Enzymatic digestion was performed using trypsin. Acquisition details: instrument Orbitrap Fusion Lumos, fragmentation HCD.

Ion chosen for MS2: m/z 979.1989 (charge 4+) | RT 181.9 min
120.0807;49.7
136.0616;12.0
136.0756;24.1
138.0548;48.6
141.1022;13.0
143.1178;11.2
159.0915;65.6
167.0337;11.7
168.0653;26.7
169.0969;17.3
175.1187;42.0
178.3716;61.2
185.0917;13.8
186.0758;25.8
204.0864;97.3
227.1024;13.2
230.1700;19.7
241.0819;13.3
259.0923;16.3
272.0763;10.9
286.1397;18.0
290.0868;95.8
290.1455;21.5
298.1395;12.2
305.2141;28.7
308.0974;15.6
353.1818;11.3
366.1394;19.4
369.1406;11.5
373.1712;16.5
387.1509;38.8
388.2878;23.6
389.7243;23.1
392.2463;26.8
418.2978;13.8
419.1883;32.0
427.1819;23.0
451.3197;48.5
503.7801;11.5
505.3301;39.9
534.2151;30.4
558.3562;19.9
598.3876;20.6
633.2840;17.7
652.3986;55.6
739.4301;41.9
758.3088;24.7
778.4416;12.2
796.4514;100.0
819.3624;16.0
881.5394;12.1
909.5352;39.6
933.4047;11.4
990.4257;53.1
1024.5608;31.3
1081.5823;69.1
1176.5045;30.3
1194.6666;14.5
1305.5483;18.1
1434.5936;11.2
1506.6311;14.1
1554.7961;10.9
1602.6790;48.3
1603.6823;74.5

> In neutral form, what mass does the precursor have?
M = (m/z − 1.00728) × 4 = 3912.766 Da.

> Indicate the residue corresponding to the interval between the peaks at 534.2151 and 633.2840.
The peaks are 99.0689 apart, matching valine (V) with residue mass 99.0684.

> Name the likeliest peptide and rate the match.
[TMTpro]-SIFSGIDGLSSADPSSDWNAPAEEWGNWVDEDR
Estimated probability: 99%

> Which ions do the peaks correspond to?
175.1187 (y1), 290.1455 (y2), 419.1883 (y3), 534.2151 (y4), 633.2840 (y5), 819.3624 (y6), 933.4047 (y7), 990.4257 (y8), 1176.5045 (y9), 1305.5483 (y10), 1434.5936 (y11), 1602.6790 (y13), 392.2463 (b1), 505.3301 (b2), 652.3986 (b3), 739.4301 (b4), 796.4514 (b5), 909.5352 (b6), 1024.5608 (b7), 1081.5823 (b8), 1194.6666 (b9), 1554.7961 (b13), 778.4416 (b5-H2O), 881.5394 (a6), 141.1022 (internal-AP-CO), 169.0969 (internal-AP), 185.0917 (internal-PS), 241.0819 (internal-EE-H2O), 259.0923 (internal-EE), 286.1397 (internal-GID), 298.1395 (internal-PAE), 373.1712 (internal-SGID), 387.1509 (internal-DPSS), 427.1819 (internal-PAEE), 120.0807 (imm. F), 159.0915 (imm. W), 305.2141 (intact tag), 1603.6823 (y13 13C)

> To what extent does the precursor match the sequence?
By calculation the m/z is 979.1992, which means an error of -0.3 ppm.

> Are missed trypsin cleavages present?
No missed cleavages.

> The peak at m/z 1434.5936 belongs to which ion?
You are looking at y11 at m/z 1434.5936, which corresponds to the last 11 residues (EEWGNWVDEDR), charge 1+.